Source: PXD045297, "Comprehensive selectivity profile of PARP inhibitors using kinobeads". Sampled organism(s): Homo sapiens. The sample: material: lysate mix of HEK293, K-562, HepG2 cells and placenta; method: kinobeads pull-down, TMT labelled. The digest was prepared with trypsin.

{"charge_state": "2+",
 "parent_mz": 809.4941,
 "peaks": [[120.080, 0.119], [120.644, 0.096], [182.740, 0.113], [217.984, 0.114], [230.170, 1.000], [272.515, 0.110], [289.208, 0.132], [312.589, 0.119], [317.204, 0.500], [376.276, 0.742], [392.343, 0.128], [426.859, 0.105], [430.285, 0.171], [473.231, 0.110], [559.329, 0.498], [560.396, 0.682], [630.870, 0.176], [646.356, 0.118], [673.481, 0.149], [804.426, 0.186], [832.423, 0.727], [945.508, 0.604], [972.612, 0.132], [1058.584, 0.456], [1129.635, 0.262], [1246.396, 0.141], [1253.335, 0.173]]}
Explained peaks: 230.170 = cleaved tag, 376.276 = y1, 832.423 = b6, 560.396 = y3, 945.508 = b7, 317.204 = b1, 559.329 = b3, 1058.584 = b8, 1129.635 = b9, 804.426 = a6, 430.285 = b2, 673.481 = y4, 289.208 = a1, 646.356 = b4
Sequence: [TMT6plex]-SIESGELIAIK[TMT6plex] (99%)
PTMs: a TMT 6/10/11-plex tag on the N-terminus and a TMT 6/10/11-plex tag on K11; Formula: C67[13C]8H130N14[15N]2O22; Calculated monoisotopic mass: 1616.9755 Da; Mass error: -1.1 ppm; Bonds covered: 9 of 10; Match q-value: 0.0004; Protein: Serine/threonine-protein kinase ICK (CILK1, Q9UPZ9); Residues: 23-33; Measured neutral mass: 1616.974 Da